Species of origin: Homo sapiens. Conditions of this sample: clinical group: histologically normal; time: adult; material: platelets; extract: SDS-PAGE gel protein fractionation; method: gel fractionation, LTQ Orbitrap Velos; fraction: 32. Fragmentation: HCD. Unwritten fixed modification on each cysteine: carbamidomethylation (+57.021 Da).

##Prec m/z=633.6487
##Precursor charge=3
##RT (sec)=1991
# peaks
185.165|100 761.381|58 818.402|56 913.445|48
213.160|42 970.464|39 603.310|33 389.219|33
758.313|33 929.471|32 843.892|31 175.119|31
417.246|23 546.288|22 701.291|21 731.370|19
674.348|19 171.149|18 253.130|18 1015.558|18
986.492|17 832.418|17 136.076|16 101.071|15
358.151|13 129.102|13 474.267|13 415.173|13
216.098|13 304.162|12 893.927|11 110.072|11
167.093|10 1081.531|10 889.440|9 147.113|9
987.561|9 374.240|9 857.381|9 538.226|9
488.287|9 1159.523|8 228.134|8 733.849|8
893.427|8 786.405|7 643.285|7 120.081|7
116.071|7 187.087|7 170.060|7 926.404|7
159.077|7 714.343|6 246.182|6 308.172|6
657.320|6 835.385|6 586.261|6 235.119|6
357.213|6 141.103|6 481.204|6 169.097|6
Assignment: IVYGHLDDPASQEIERG (confidence 0.99)
PTMs: none | Monoisotopic mass: 1897.9170 Da | Precursor mass error: +3.8 ppm | Matched intensity: 44% | Bonds covered: 9 of 16 | Protein: Aconitate hydratase, mitochondrial (ACO2, Q99798) | Position in protein: 69-85 | Organism: Homo sapiens | Neutral mass: 1897.924 Da | Order taken from the database: Y3-G4, H5-D8, I14-G17
What each peak is:
  101.071 Imm-Q
  110.072 Imm-H
  136.076 Imm-Y
  185.165 a2
  213.160 b2
  308.172 GHL internal
  358.151 YGH internal
  474.267 y4
  481.204 HLDD internal
  603.310 y5
  714.343 y6-NH3
  731.370 y6
  733.849 y13^2+
  818.402 y7
  835.385 y15-NH3^2+
  843.892 y15^2+
  889.440 y8
  893.427 y16^2+
  893.927 y16^2+ M+1
  913.445 b8
  986.492 y9
  1081.531 b10